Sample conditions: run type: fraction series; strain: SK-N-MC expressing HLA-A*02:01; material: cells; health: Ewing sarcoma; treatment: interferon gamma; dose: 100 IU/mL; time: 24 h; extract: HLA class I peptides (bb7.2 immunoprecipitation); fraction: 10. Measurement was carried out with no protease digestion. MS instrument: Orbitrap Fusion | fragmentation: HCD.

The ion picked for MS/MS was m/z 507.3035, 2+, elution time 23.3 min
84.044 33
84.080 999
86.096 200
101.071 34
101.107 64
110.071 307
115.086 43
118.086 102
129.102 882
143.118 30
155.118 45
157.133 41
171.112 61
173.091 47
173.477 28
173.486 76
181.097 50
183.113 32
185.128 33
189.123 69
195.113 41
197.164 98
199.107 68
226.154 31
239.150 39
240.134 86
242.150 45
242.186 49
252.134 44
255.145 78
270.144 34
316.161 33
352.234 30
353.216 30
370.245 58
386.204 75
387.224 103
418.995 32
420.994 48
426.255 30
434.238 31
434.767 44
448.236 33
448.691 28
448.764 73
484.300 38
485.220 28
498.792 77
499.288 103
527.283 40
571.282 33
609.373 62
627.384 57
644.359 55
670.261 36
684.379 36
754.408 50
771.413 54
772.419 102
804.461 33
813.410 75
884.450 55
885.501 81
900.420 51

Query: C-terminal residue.
Valine, V.

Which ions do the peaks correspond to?
84.044: E-18 immonium | 84.080: K-17 immonium | 86.096: L/I immonium | 101.071: Q immonium | 101.107: a1 | 118.086: y1 | 171.112: y2-18 | 189.123: y2 | 242.186: b2 | 252.134: internal PTA-18 | 270.144: internal PTA | 352.234: b3-18 | 353.216: b3-17 | 370.245: b3 | 386.204: internal QKE | 387.224: y4 | 448.764: b8^2 | 498.792: precursor-17^2 | 499.288: internal IQKE | 609.373: b5-18 | 627.384: b5 | 644.359: y6 | 754.408: y7-18 | 772.419: y7 | 885.501: y8

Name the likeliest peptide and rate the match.
- KIQKEPTAV (very strong)

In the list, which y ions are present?
y1, y2, y4, y6, y7 and y8.

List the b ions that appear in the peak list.
b2, b3, b5 and b8.

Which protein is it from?
HEAT repeat-containing protein 1 (HEATR1, Q9H583), residues 1044 to 1052.

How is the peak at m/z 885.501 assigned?
m/z 885.501, ion y8, the last 8 residues (IQKEPTAV), charge 1+.